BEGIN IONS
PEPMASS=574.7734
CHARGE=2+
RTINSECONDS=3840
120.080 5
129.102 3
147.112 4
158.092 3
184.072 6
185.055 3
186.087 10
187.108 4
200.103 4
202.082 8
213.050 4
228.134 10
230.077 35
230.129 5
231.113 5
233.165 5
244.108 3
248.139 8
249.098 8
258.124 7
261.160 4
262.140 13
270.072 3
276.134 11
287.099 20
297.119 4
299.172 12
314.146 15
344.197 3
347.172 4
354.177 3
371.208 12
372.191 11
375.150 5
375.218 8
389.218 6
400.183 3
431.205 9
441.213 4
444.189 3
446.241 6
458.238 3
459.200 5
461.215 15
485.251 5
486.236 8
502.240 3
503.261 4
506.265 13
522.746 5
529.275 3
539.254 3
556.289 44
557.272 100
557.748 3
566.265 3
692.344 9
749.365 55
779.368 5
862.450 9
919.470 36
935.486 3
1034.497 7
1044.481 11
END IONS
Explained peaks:
* 147.112 = y1
* 262.140 = y2
* 506.265 = y4
* 692.344 = y5
* 749.365 = y6
* 862.450 = y7
* 919.470 = y8
* 1034.497 = y9
* 230.077 = b2
* 287.099 = b3
* 400.183 = b4
* 129.102 = y1-H2O
* 213.050 = b2-NH3
* 270.072 = b3-NH3
* 202.082 = a2
* 566.265 = prec-NH3 2+
* 228.134 = internal-GLG
* 375.150 = internal-GWM
Proposed peptide: NDGLGWMIDK, 99%
Formula: C50H77N13O16S
Backbone bonds with an ion: 8 of 9
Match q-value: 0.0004
Residues whose order the peaks leave open: M7-I8

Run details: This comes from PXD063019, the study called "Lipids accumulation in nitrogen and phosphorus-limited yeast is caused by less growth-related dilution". The study's record names Yarrowia lipolytica and Rhodotorula toruloides. Experimental condition: strain: IFO0880; material: cells; method: label-free data-dependent acquisition, Orbitrap Fusion Lumos. Protein cleavage by trypsin. Precursor fragmentation: HCD.